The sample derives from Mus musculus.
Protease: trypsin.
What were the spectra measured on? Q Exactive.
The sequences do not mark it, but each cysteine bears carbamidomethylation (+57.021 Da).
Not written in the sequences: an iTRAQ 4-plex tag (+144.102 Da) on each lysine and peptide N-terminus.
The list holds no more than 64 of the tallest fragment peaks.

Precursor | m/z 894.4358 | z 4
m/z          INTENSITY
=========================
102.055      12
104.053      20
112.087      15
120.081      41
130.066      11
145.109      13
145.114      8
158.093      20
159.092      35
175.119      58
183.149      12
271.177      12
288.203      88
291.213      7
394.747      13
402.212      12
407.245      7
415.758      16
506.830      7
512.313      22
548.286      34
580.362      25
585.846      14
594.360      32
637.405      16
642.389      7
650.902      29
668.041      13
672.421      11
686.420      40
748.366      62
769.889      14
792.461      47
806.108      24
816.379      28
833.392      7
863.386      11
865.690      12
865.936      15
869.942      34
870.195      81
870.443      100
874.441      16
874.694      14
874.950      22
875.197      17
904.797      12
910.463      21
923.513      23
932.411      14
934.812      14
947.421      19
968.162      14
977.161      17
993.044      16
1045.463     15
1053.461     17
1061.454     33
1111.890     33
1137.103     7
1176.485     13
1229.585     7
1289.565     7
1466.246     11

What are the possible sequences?
QEKRPLFLAPDFDRWLDES[Phospho]DAEMELR
P(correct): 0.99
Runners-up: nothing close

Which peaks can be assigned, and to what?
immonium E at 102.055, immonium M at 104.053, immonium R-NH3 at 112.087, immonium F at 120.081, cleaved tag at 145.109, y1-NH3 at 158.093, immonium W at 159.092, y1 at 175.119, y2-NH3 at 271.177, y2 at 288.203, b2 at 402.212, b4-NH3++ at 407.245, b4++ at 415.758, b6-NH3++ at 512.313, y4 at 548.286, b7-NH3++ at 585.846, b7++ at 594.360, b8-NH3++ at 642.389, b8++ at 650.902, b14+++ at 668.041, b9++ at 686.420, y6 at 748.366, b11++ at 792.461, b17+++ at 806.108, y13-H3PO4++ at 816.379, y7 at 863.386, precursor-H3PO4++++ at 869.942, precursor-H3PO4++++ M+1 at 870.195, precursor-H3PO4++++ M+2 at 870.443, b13++ at 923.513, y8-H3PO4 at 932.411, y15-H3PO4++ at 947.421, b14-NH3++ at 993.044, y17-H3PO4++ at 1053.461, y9-H3PO4 at 1061.454, y10-H3PO4 at 1176.485, y11-H3PO4 at 1289.565

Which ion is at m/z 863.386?
The annotation at m/z 863.386 is y7, which stands for the last 7 residues (DAEMELR), charge 1+.

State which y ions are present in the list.
y1, y2, y4, y6 and y7.

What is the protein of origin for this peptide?
Very-long-chain (3R)-3-hydroxyacyl-CoA dehydratase 3 (Hacd3, Q8K2C9), residues 96 to 121.

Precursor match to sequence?
The calculated m/z equals 894.4375; accordingly, the error equals -1.8 ppm.